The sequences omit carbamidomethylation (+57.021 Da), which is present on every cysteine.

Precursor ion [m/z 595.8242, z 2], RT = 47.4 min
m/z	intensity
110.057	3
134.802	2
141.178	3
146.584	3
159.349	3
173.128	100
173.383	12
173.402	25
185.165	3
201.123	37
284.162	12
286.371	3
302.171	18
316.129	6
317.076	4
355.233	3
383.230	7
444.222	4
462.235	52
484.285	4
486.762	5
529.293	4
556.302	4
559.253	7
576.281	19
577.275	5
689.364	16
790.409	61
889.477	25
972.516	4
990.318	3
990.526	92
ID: TVTVTLNPW[Dioxidation]K, 0.90
Calculated mass: 1189.6343 Da | Mass error: -0.4 ppm | Share of listed intensity explained: 85% | Backbone bonds with an ion: 6 of 9 | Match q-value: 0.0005 | Protein's organism: Ferrimicrobium acidiphilum | Observed mass: 1189.634 Da
Fragment ions:
ion	m/z
a2	173.13
b2	201.12
b3-H2O	284.16
b3	302.17
internal PW[Dioxidation]	316.13
b4-H2O	383.23
y3-H2O	444.22
y3	462.24
y8-H2O++	486.76
y4-NH3	559.25
y4	576.28
y5	689.36
y6	790.41
y7	889.48
y8-H2O	972.52
y8	990.53

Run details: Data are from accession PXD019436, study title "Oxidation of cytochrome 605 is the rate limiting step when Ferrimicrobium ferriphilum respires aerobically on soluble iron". This sample is of Ferrimicrobium acidiphilum DSM 19497 origin. Conditions of this sample: run type: fraction series; strain: DSM 19497; material: cells; fraction: basic reverse phase fraction 12. Proteolysis: trypsin. Mass spectrometer Orbitrap Fusion, fragmentation HCD.